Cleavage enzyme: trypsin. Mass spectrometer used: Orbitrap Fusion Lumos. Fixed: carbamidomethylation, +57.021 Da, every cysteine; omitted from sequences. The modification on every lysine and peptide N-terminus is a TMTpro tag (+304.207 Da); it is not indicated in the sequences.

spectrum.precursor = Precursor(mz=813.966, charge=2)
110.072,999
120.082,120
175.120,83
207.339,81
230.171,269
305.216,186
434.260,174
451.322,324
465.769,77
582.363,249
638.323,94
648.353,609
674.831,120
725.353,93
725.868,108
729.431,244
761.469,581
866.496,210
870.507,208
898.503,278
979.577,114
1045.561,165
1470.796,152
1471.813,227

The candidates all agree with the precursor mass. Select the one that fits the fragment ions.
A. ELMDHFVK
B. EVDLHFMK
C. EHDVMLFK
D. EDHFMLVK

B, i.e. EVDLHFMK.

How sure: confident
Matched peaks:
m/z 451.322: y1
m/z 582.363: y2
m/z 729.431: y3
m/z 866.496: y4
m/z 979.577: y5
m/z 434.260: b1
m/z 648.353: b3
m/z 898.503: b5
m/z 1045.561: b6
m/z 870.507: a5
m/z 110.072: imm H
m/z 120.082: imm F
m/z 305.216: tag ion